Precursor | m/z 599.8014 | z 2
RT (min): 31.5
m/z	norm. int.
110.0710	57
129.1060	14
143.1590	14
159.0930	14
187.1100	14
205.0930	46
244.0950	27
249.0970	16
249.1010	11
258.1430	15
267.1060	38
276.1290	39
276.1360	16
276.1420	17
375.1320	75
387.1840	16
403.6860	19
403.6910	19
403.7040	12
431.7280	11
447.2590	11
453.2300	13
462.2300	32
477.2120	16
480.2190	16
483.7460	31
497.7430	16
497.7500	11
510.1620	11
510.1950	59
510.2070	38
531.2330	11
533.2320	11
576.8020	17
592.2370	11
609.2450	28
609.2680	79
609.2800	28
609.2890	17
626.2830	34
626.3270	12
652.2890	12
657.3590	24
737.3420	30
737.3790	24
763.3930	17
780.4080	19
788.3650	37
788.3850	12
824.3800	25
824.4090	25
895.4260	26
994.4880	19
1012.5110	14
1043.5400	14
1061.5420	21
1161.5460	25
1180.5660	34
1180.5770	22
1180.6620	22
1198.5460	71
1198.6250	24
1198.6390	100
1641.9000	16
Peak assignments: 276.1360: y2; 462.2300: y4; 1061.5420: y9; 267.1060: b2; 510.1950: b4; 609.2680: b5; 824.3800: b7; 994.4880: b9; 497.7500: b9++; 249.0970: b2-H2O; 592.2370: b5-NH3; 403.6910: b7-H2O++; 453.2300: b8-H2O++; 258.1430: internal SVA; 110.0710: imm. H; 159.0930: imm. W
Top candidate: HENEVKSVAW [99%]
PTMs: none
Precursor error: +8.7 ppm
Backbone bonds with an ion: 8 of 9
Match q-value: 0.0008
Protein match: Probable cytosolic iron-sulfur protein assembly protein CIAO1 (CIAO1, O76071)
Location: 104-113
Order taken from the database: N3-E4

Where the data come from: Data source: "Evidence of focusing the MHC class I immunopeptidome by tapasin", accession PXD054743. Sample organism: Homo sapiens. Conditions of this sample: strain: LCL 721.220; material: B-lymphoblast cell line; genotype: HLA-B*44:05 with tapasin; extract: MHC class I immunoaffinity purified peptides, acid eluted; fraction: 4. Undigested sample; no protease applied. Measurements were performed with TripleTOF 5600 as the instrument.